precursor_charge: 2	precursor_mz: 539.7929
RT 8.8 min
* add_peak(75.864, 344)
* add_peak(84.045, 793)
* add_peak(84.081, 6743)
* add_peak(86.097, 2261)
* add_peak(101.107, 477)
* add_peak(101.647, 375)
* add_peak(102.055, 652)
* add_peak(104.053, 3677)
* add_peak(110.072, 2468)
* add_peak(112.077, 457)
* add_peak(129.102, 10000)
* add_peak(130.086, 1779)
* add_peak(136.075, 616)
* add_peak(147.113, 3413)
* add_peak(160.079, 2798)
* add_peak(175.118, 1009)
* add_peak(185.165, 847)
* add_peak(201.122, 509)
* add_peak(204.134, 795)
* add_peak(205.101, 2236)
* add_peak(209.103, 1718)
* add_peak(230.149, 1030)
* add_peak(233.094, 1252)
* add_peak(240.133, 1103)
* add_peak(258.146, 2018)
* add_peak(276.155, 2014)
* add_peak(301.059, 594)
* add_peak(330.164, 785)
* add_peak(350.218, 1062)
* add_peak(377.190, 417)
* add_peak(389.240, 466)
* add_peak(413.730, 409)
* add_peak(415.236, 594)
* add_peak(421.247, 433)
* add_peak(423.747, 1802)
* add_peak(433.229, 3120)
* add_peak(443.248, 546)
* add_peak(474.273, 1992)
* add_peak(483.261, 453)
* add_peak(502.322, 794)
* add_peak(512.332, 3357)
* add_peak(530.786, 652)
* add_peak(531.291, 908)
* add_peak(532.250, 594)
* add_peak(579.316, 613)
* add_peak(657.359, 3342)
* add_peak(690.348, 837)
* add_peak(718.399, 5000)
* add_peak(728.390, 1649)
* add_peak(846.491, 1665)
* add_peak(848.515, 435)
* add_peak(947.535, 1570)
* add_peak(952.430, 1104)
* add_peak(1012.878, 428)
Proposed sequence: MTKSELIEK (0.99)
Modified residues: none | Formula: C46H83N11O16S | Theoretical neutral mass: 1077.5740 Da | Intensity explained: 63% | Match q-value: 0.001
Peak assignments:
84.045	imm E-H2O
84.081	imm K-NH3
86.097	imm L/I
101.107	imm K
102.055	imm E
104.053	imm M
129.102	y1-H2O
130.086	y1-NH3
147.113	y1
205.101	a2
230.149	TK internal
233.094	b2
258.146	y2-H2O
276.155	y2
330.164	SEL internal
389.240	y3
415.236	y7-NH3 2+
423.747	y7 2+
443.248	SELI internal
474.273	y8 2+
502.322	y4
530.786	prec-H2O 2+
690.348	b6
718.399	y6
846.491	y7
947.535	y8

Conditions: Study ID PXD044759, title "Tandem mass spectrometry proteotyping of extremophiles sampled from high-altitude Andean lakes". Environmental isolates cultivated from high-altitude Andean lakes were identified by tandem mass spectrometry proteotyping and compared with 16S rRNA gene sequencing. This dataset holds the shotgun proteome of isolate SS13, a potential new genus related to Chromatiaceae/Alteromonadaceae, searched against a Rheinheimera pan-proteome and its own genome-derived database. Conditions of this sample: organism: unclassified Chromatiaceae bacterium; strain: isolate SS13; material: cells. Protein digestion was performed with trypsin. MS used: Q Exactive HF.